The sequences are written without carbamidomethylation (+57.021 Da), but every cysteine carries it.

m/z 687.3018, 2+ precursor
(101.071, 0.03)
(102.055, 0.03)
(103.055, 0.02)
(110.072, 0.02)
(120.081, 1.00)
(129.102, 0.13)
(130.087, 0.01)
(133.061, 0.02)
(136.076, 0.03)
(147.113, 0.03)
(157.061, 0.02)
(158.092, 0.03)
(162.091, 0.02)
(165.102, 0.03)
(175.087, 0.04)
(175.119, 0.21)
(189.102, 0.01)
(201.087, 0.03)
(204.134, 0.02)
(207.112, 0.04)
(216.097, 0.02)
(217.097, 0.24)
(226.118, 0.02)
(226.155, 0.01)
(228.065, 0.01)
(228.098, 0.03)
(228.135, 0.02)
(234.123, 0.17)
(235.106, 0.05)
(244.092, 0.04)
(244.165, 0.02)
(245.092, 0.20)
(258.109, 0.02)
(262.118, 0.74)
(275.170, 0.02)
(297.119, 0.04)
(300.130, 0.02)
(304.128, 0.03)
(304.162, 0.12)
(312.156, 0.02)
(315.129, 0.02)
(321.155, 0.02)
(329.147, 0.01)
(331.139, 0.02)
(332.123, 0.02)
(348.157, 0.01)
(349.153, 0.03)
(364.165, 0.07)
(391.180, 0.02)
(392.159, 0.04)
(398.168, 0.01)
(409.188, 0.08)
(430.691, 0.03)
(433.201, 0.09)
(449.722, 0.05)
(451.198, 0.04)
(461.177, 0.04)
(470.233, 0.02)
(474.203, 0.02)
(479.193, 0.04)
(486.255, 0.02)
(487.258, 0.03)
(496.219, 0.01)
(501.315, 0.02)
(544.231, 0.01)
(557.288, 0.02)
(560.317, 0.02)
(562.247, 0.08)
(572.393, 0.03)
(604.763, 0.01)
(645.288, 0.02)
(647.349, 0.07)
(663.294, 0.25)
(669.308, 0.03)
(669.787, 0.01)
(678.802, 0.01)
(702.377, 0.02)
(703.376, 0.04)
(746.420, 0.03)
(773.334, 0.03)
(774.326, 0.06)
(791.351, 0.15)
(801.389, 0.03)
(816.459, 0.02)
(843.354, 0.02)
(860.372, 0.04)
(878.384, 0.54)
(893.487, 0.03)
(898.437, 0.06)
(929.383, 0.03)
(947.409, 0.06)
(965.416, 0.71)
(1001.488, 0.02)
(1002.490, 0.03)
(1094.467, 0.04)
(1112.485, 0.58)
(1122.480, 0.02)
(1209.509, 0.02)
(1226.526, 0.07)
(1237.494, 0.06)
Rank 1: FNFSSQTEEER - very strong, 99%
PTMs: none; Formula: C58H84N16O23; Calculated mass: 1372.5895 Da; Matched intensity: 78%; Protein: Na(+)/citrate cotransporter (Slc13a5, Q67BT3); Measured neutral mass: 1372.589 Da; Stretches of unproven order: none
Assigned peaks:
ion	m/z
immonium Q	101.071
immonium E	102.055
immonium F	120.081
y1-NH3+	158.092
y1+	175.119
FS-CO internal	207.112
SQ internal	216.097
FS-H2O internal	217.097
a2+	234.123
FS internal	235.106
b2-NH3+	245.092
b2+	262.118
y2+	304.162
NFS-H2O internal	331.139
NFS internal	349.153
b3-H2O+	391.180
b3-NH3+	392.159
b3+	409.188
y7-H2O++	430.691
y3+	433.201
y8-H2O++	474.203
b4-NH3+	479.193
b4+	496.219
y4-H2O+	544.231
y4+	562.247
y10-H2O++	604.763
y5-H2O+	645.288
y5+	663.294
y6-H2O+	773.334
y6-NH3+	774.326
y6+	791.351
y7-H2O+	860.372
y7+	878.384
y8-H2O+	947.409
y8+	965.416
y9-H2O+	1094.467
y9+	1112.485
y10-NH3+	1209.509
y10+	1226.526

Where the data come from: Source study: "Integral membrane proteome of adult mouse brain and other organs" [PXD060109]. Organism(s): Mus musculus. Conditions of this sample: genotype: wild type; material: forebrain; extract: integral membrane fraction (carbonate-extracted); time: adult. Proteolysis: trypsin.